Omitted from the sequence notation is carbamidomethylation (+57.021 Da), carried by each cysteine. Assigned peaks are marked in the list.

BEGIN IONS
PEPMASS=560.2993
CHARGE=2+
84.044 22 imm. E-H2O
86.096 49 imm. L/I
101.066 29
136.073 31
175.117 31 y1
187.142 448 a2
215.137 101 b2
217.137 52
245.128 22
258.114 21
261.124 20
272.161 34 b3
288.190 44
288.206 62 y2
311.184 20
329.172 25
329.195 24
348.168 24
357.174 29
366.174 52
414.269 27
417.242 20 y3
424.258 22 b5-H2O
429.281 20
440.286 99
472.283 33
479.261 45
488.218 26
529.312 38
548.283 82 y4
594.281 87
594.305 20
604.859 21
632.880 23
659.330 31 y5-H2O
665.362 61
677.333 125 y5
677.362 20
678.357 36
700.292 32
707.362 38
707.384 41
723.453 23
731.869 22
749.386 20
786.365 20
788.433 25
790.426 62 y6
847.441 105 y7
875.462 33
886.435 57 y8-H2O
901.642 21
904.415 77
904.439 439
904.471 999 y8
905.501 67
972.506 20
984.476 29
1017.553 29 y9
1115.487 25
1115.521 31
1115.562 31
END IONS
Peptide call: TLGGLEMELR with an M+1 precursor (prob. 0.90)
Monoisotopic mass: 1117.5801 Da
Share of listed intensity explained: 54%
Order taken from the database: none

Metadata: Species: Homo sapiens. Sample conditions: material: induced pluripotent stem cells; strain: 32R1-P32. Enzymatic digestion was performed using trypsin. Instrument | TripleTOF 5600.